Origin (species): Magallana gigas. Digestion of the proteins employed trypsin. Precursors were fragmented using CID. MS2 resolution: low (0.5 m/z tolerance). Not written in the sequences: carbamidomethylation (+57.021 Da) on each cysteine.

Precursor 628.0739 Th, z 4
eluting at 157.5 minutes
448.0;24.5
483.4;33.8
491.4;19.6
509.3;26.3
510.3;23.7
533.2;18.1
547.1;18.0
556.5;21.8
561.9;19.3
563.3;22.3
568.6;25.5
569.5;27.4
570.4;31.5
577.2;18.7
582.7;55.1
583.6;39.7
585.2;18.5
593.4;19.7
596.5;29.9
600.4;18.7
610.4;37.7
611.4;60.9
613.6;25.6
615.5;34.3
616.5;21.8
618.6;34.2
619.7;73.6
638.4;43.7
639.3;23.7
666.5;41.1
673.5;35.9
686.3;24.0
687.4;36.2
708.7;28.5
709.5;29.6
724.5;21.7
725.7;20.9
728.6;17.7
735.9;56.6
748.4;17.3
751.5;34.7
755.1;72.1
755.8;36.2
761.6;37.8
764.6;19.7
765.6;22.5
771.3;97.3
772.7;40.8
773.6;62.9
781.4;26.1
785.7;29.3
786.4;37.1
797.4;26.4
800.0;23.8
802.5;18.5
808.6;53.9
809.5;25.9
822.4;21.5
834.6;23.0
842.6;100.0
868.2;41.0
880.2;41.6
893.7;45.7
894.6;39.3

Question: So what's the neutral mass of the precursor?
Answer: Mass (neutral) 2508.266 Da, computed as (m/z − 1.00728) × 4.

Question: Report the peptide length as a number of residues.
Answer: A total of 24 residues.

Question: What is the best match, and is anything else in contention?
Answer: IGIAGQALGIAQASFECAIEYAQK [0.99]

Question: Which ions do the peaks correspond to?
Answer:
| m/z | ion |
|---|---|
| 509.3 | y4 |
| 638.4 | y5 |
| 751.5 | y6 |
| 822.4 | y7 |
| 808.6 | y14++ |
| 893.7 | y16++ |
| 611.4 | b7 |
| 724.5 | b8 |
| 781.4 | b9 |
| 880.2 | b18++ |
| 593.4 | b7-H2O |
| 639.3 | y5 isotope |

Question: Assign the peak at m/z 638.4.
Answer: That peak, m/z 638.4, is y5: the last 5 residues (EYAQK), charge 1+.

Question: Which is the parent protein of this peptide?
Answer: Short-chain specific acyl-CoA dehydrogenase, mitochondrial (CGI_10025345, K1QSA2), residues 299 to 322; it is shared, with other genes numbering 1.

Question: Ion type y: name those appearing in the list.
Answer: y4, y5, y6, y7, y14 and y16.